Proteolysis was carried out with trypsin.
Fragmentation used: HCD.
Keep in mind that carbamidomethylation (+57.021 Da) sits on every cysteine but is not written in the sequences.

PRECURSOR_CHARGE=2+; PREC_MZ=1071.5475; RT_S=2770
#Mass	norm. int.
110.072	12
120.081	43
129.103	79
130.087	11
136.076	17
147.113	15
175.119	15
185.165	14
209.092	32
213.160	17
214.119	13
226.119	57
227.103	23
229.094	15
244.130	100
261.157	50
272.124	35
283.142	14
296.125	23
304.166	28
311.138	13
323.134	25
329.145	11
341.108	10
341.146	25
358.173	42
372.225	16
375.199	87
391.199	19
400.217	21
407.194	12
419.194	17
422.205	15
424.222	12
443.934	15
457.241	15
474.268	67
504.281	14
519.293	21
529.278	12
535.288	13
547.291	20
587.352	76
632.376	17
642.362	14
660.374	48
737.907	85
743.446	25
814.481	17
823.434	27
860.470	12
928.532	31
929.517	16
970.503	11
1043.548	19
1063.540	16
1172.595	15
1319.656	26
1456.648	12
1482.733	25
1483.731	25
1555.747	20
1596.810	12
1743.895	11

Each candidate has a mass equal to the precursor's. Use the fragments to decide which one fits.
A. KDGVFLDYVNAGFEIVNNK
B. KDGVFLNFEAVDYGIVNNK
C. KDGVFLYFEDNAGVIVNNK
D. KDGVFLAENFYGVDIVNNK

C: KDGVFLYFEDNAGVIVNNK. Totals of matched b and y ions: 11 for A, 11 for B, 19 for C and 11 for D.

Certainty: firm
Peak identities: 147.11 is y1, 261.16 is y2, 375.20 is y3, 474.27 is y4, 587.35 is y5, 743.45 is y7, 814.48 is y8, 928.53 is y9, 1043.55 is y10, 1172.60 is y11, 1319.66 is y12, 1482.73 is y13, 244.13 is b2, 400.22 is b4, 547.29 is b5, 660.37 is b6, 823.43 is b7, 970.50 is b8, 1555.75 is b14, 129.10 is y1-H2O, 130.09 is y1-NH3, 358.17 is y3-NH3, 457.24 is y4-NH3, 226.12 is b2-H2O, 227.10 is b2-NH3, 283.14 is b3-H2O, 529.28 is b5-H2O, 642.36 is b6-H2O, 372.23 is a4, 519.29 is a5, 632.38 is a6, 185.17 is int(VI-CO), 213.16 is int(VI), 214.12 is int(VN), 229.09 is int(NN), 272.12 is int(DGV), 304.17 is int(GVF), 311.14 is int(YF), 419.19 is int(DGVF), 424.22 is int(FLY), 120.08 is Imm-F, 136.08 is Imm-Y, 1483.73 is y13 iso1